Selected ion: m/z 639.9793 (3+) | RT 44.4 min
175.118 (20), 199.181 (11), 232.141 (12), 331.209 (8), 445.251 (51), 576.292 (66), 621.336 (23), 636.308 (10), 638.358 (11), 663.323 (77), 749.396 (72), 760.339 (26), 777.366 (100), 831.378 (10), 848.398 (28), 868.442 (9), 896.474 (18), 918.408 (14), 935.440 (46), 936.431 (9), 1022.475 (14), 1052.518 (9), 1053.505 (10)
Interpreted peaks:
175.118 y1+ +R
232.141 y2+ +G
331.209 y3+ +V
445.251 y4+ +N
576.292 y5+ +M
663.323 y6+ +S
777.366 y7+ +N
848.398 y8+ +A
935.440 y9+ +S
1022.475 y10+ +S
621.336 b6+
749.396 b7+ +Q
896.474 b8+ +F
760.339 y7-NH3+
831.378 y8-NH3+
918.408 y9-NH3+
1052.518 b10-H2O+
1053.505 b10-NH3+
199.181 a2+
Rank 1: LLEHGAQFSSANSMNVGR (prob. 0.99)
Mods: none; Precursor error: -0.1 ppm; Cleavages seen: 12 of 17; Protein match: Threonine synthase (IGS65_007990, A0AAX1K1Z2); Protein's organism: Streptococcus mutans; Measured neutral mass: 1916.916 Da; Order taken from the database: L1-A6

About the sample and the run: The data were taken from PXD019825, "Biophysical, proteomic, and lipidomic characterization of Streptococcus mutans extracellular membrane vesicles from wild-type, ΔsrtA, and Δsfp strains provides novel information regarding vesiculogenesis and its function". The analysed material came from Streptococcus mutans serotype C. Experimental condition: material: cytoplasmic membrane; medium: Terleckyj defined medium; genotype: srtA deletion. The protease used was trypsin. Which instrument? Q Exactive HF.